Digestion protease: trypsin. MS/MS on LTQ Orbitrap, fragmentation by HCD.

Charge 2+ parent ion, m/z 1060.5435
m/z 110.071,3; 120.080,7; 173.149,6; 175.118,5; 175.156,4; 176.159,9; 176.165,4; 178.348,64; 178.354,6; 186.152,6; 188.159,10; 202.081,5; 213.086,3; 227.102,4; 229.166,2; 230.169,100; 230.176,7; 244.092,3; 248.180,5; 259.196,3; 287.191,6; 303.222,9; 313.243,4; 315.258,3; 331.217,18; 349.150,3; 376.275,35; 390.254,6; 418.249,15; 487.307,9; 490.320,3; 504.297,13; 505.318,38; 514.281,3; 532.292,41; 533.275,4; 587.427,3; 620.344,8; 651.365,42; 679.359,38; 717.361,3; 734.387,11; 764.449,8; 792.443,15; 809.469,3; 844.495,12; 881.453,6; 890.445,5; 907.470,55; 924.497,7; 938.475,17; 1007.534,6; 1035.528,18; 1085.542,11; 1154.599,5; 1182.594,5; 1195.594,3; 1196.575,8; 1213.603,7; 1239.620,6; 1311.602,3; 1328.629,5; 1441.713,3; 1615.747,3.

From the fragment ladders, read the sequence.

Precursor (2+) at m/z 1060.5435: neutral mass 2119.072 Da.

y fragments, read from the C-terminus, starting with one water and one proton (19.018):
y1 376.275: +357.257 = K(+229.16)
y2 505.318: +129.043 = E
y3 620.344: +115.026 = D
y4 734.387: +114.043 = N
y5 881.453: +147.066 = F
y6 938.475: +57.022 = G
y7 1085.542: +147.067 = F
y8 1213.603: +128.061 = Q
y9 1328.629: +115.026 = D
y10 1441.713: +113.084 = L/I
Difference between MH+ and the last y ion: 678.37 = a gap, not read here

b ions, from the N-terminus, starting at a proton (1.007):
b1 331.217: +330.210 = T with the terminal +229.16
b2 418.249: +87.032 = S
b3 532.292: +114.043 = N
b4 679.359: +147.067 = F
b5 792.443: +113.084 = L/I
b6 907.470: +115.027 = D
b7 1035.528: +128.058 = Q
b8 1182.594: +147.066 = F
b9 1239.620: +57.026 = G
b(n) 1615.747: +376.127 = a gap, not read here
From the last b ion up to MH+ less water: 486.32 = a gap, not read here

The sequence assigned to this spectrum is [TMT6plex]-TSNFIDQFGFNDEK[TMT6plex], and its computed mass is 2119.063 Da. Caveat: nothing in these steps tells L from I.

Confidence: 90%
Explained peaks: 376.28 = y1 | 505.32 = y2 | 620.34 = y3 | 734.39 = y4 | 881.45 = y5 | 938.48 = y6 | 1085.54 = y7 | 1213.60 = y8 | 1328.63 = y9 | 1441.71 = y10 | 331.22 = b1 | 418.25 = b2 | 532.29 = b3 | 679.36 = b4 | 792.44 = b5 | 907.47 = b6 | 1035.53 = b7 | 1182.59 = b8 | 1239.62 = b9 | 1615.75 = b12 | 487.31 = y2-H2O | 717.36 = y4-NH3 | 1195.59 = y8-H2O | 1196.58 = y8-NH3 | 1311.60 = y9-NH3 | 514.28 = b3-H2O | 890.45 = b6-NH3 | 303.22 = a1 | 390.25 = a2 | 504.30 = a3 | 651.37 = a4 | 764.45 = a5 | 1007.53 = a7 | 1154.60 = a8 | 202.08 = int. SN | 244.09 = int. DQ | 349.15 = int. SNF | 120.08 = imm. F | 230.17 = intact tag